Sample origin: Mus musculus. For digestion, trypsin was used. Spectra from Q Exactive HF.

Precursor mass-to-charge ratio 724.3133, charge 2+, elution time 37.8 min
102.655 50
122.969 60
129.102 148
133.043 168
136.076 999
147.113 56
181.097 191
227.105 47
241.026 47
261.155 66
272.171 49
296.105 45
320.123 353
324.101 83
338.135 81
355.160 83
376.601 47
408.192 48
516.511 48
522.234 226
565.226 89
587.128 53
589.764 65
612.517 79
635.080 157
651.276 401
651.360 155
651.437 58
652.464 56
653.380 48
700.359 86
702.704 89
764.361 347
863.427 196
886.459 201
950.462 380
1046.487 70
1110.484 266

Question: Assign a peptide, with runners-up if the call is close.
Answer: SSYC[Carbamidomethyl]SVIENM[Oxidation]NK 0.99

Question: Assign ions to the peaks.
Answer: y1-H2O (129.10); imm(C(cam)) (133.04); imm(Y) (136.08); y1 (147.11); y2 (261.16); internal YC[Carbamidomethyl]-CO (296.11); b3-H2O (320.12); internal YC[Carbamidomethyl] (324.10); b3 (338.14); y3 (408.19); y4 (522.23); y5 (651.28); y6-CH4SO (700.36); y6 (764.36); y7 (863.43); y8-CH4SO (886.46); y8 (950.46); y9-CH4SO (1046.49); y9 (1110.48)